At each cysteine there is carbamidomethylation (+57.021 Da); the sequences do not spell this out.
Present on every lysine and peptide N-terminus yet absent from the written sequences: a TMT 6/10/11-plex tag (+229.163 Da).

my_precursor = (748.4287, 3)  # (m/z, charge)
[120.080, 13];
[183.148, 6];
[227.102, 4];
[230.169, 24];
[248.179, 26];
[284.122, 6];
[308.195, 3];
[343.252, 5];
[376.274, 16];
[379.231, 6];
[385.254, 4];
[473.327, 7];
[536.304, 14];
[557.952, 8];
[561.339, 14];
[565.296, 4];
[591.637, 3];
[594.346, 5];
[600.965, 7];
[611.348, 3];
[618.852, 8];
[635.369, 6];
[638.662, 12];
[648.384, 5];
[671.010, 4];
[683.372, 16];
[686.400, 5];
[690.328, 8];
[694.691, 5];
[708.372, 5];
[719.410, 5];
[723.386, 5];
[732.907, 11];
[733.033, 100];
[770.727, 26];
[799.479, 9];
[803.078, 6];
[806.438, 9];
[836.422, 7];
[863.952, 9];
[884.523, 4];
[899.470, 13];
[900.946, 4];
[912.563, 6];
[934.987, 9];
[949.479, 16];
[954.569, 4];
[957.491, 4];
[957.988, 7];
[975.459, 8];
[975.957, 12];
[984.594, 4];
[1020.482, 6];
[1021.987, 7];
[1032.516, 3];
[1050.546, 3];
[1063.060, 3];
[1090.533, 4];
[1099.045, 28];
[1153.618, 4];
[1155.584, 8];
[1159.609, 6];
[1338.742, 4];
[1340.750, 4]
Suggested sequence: QQVTILATPLPEESMK (strong, 90%)
Theoretical neutral mass: 2242.2649 Da | Precursor error: -0.3 ppm | Intensity explained: 15% | Bond coverage: 8 of 15 | From protein: t-SNARE coiled-coil homology domain-containing protein (STX4, A0ABI7XRM1) | Location: 65-80 | Residues the ladder does not order: Q1-T4, A7-T8, P9-L10, P11-E12, S14-M15
Peak assignments:
[120.080, 13] "none";
[183.148, 6] "none";
[227.102, 4] "none";
[230.169, 24] "intact tag";
[248.179, 26] "none";
[284.122, 6] "none";
[308.195, 3] "none";
[343.252, 5] "none";
[376.274, 16] "y1";
[379.231, 6] "none";
[385.254, 4] "none";
[473.327, 7] "none";
[536.304, 14] "none";
[557.952, 8] "none";
[561.339, 14] "none";
[565.296, 4] "none";
[591.637, 3] "none";
[594.346, 5] "y3";
[600.965, 7] "none";
[611.348, 3] "none";
[618.852, 8] "none";
[635.369, 6] "none";
[638.662, 12] "none";
[648.384, 5] "none";
[671.010, 4] "none";
[683.372, 16] "none";
[686.400, 5] "b4";
[690.328, 8] "none";
[694.691, 5] "none";
[708.372, 5] "none";
[719.410, 5] "none";
[723.386, 5] "y4";
[732.907, 11] "none";
[733.033, 100] "none";
[770.727, 26] "none";
[799.479, 9] "b5";
[803.078, 6] "none";
[806.438, 9] "none";
[836.422, 7] "none";
[863.952, 9] "none";
[884.523, 4] "none";
[899.470, 13] "none";
[900.946, 4] "none";
[912.563, 6] "b6";
[934.987, 9] "none";
[949.479, 16] "y6";
[954.569, 4] "none";
[957.491, 4] "none";
[957.988, 7] "none";
[975.459, 8] "none";
[975.957, 12] "none";
[984.594, 4] "none";
[1020.482, 6] "none";
[1021.987, 7] "none";
[1032.516, 3] "none";
[1050.546, 3] "none";
[1063.060, 3] "none";
[1090.533, 4] "none";
[1099.045, 28] "none";
[1153.618, 4] "none";
[1155.584, 8] "none";
[1159.609, 6] "y8";
[1338.742, 4] "none";
[1340.750, 4] "none"

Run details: In terms of species, the sample is from Felis catus. The proteins were cleaved with trypsin. Instrument = Orbitrap Fusion Lumos.